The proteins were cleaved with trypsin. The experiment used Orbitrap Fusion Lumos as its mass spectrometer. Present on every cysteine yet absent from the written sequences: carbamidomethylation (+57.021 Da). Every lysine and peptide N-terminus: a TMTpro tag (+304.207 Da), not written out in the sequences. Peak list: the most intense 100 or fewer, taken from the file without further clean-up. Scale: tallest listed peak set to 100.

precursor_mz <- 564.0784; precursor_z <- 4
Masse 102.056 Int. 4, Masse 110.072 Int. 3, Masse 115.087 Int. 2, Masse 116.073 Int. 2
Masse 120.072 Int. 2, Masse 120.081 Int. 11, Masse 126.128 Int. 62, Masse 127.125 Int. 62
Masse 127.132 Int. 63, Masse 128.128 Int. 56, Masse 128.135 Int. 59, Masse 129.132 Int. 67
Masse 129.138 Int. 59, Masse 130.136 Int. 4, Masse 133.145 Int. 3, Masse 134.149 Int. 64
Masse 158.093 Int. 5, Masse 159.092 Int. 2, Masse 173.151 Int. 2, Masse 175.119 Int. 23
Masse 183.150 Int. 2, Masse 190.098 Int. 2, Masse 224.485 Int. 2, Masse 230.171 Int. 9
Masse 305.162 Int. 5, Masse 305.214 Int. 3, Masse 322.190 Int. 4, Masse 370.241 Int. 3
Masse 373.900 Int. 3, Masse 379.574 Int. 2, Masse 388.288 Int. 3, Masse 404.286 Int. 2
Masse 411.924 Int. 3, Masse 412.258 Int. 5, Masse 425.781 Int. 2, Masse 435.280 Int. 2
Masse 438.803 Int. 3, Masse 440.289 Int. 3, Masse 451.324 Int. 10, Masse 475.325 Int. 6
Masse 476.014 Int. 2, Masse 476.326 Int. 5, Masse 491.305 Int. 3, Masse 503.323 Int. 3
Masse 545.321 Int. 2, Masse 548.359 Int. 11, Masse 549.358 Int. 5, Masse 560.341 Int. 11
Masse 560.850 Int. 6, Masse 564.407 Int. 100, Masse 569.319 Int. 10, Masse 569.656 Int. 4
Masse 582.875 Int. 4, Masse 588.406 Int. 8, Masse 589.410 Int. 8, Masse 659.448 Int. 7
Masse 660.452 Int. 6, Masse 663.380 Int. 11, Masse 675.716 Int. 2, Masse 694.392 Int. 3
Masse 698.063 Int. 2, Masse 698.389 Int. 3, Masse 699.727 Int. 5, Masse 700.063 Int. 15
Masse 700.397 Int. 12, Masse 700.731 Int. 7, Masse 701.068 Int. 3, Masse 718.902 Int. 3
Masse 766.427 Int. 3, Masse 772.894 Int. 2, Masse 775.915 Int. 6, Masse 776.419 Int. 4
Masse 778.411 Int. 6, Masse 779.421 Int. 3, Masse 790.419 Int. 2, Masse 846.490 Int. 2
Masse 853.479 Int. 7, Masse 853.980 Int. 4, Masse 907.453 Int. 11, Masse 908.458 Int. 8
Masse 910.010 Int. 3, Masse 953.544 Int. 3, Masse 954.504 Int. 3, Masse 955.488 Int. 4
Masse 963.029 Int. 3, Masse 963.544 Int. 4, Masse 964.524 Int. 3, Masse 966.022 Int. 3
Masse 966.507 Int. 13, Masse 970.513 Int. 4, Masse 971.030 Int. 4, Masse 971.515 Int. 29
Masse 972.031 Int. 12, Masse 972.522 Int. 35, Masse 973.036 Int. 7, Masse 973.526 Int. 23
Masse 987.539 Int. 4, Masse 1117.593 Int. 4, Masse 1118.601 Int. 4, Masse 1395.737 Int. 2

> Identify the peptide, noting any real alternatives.
RKENPIEDDLIFR
Reliability: 99%

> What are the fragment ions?
102.056 is immonium E, 120.081 is immonium F, 126.128 is reporter, 127.125 is reporter, 127.132 is reporter, 128.128 is reporter, 128.135 is reporter, 129.132 is reporter, 129.138 is reporter, 130.136 is reporter, 133.145 is reporter, 134.149 is reporter, 158.093 is y1-NH3, 175.119 is y1, 305.162 is y2-NH3, 305.214 is cleaved tag, 322.190 is y2, 379.574 is b4^3+, 411.924 is b5^3+, 412.258 is b5^3+ M+1, 435.280 is y3, 438.803 is b2-NH3^2+, 503.323 is b3-NH3^2+, 548.359 is y4, 549.358 is y4 M+1, 560.341 is b4-NH3^2+, 569.319 is b9^3+, 569.656 is b9^3+ M+1, 663.380 is y5, 778.411 is y6, 853.479 is b9^2+, 853.980 is b9^2+ M+1, 907.453 is y7, 908.458 is y7 M+1, 910.010 is b10^2+, 1117.593 is y9, 1118.601 is y9 M+1

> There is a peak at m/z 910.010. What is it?
m/z 910.010 = b10^2+; the first 10 residues (RKENPIEDDL), charge 2+.